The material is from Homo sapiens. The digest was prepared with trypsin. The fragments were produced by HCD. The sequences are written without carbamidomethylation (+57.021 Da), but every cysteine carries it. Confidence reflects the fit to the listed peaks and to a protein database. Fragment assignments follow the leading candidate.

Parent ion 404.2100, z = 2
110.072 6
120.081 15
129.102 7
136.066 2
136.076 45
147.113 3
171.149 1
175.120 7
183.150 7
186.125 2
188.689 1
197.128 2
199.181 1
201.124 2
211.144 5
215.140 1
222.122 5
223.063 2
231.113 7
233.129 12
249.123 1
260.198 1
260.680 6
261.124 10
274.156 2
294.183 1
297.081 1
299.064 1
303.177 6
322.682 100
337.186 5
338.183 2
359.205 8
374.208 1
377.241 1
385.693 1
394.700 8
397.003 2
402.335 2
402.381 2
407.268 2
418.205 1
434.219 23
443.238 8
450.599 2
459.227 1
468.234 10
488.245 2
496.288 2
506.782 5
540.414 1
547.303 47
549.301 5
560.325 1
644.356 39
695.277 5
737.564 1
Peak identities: 136.076 Y immonium, 175.120 y1, 183.150 int(PL-CO), 211.144 int(PL), 233.129 a2, 261.124 b2, 274.156 y4 2+, 303.177 y2, 322.682 y5 2+, 374.208 b3, 434.219 y3, 547.303 y4, 644.356 y5
Candidates: {"YPLMQR": "probable"}
PTMs: none
Formula: C36H58N10O9S
Monoisotopic mass: 806.4109 Da
Error: -6.7 ppm
Protein match: PAN2-PAN3 deadenylation complex subunit PAN3 (PAN3, Q58A45)
Location: 180-185
Species: Homo sapiens